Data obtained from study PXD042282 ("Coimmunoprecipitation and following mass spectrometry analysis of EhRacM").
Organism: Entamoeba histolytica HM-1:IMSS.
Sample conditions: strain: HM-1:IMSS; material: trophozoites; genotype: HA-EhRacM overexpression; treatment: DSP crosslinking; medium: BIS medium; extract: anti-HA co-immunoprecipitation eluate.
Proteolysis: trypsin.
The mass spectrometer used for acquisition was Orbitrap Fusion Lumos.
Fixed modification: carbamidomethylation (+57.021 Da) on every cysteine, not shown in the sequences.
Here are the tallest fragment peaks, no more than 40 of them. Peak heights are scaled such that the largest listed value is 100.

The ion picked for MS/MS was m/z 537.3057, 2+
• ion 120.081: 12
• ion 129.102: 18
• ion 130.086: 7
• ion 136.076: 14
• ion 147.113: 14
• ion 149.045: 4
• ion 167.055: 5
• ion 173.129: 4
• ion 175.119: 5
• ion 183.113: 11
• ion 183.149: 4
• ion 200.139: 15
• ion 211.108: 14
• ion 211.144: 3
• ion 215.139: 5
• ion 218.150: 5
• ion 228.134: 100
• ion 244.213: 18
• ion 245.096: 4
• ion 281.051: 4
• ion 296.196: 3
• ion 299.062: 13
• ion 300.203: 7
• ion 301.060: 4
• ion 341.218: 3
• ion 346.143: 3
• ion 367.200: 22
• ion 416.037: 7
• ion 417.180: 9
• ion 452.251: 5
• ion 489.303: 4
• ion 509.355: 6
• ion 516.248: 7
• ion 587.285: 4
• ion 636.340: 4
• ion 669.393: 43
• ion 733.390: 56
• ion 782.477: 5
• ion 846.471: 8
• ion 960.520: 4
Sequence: LNIPM[+15.9949]TAVAK
Confidence: near certain
PTMs: oxidation on M5 | Precursor mass error: +1.7 ppm | From protein: NAD(FAD)-dependent dehydrogenase, putative (EHI_099700, C4M6H3) | Measured neutral mass: 1072.597 Da
Peak assignments:
y1-H2O+ 129.102
y1-NH3+ 130.086
y1+ 147.113
internal IP-CO 183.149
a2+ 200.139
b2-NH3+ 211.108
internal IP 211.144
y2+ 218.150
b2+ 228.134
internal PM[+15.9949] 245.096
b3+ 341.218
internal PM[+15.9949]T 346.143
y7++ 367.200
internal PM[+15.9949]TA 417.180
y5+ 489.303
internal PM[+15.9949]TAV 516.248
internal PM[+15.9949]TAVA 587.285
y6+ 636.340
y7-CH4SO+ 669.393
y7+ 733.390
y8-CH4SO+ 782.477
y8+ 846.471
y9+ 960.520